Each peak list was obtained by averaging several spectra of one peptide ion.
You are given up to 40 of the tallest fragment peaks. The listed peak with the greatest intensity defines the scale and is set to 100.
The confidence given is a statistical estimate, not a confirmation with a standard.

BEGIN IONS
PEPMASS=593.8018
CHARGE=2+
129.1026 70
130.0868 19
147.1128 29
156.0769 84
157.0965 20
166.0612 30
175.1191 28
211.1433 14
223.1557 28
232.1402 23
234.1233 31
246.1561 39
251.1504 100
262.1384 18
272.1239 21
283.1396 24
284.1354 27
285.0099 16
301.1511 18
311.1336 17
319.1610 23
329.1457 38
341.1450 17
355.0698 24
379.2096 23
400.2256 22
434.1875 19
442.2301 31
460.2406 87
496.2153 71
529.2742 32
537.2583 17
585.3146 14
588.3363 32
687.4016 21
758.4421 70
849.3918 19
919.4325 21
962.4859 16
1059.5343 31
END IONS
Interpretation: LHQQALPDGAH (very high)
Modifications: none
Chemical formula: C51H79N17O16
Matched intensity: 30%
Taxon: Escherichia coli
Order not shown by the fragments: Q4-L6, P7-D8, G9-A10
Peak labels: y(1)+ at 156.0769, y(3)+ at 284.1354, y(5)+ at 496.2153, y(10)++ at 537.2583, b(2)+ at 251.1504, b(3)+ at 379.2096, y(9)-NH3+ at 919.4325, a(2)+ at 223.1557, internal PDGA at 341.1450

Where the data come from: The sample comes from Escherichia coli. Note that fragmentation was by HCD.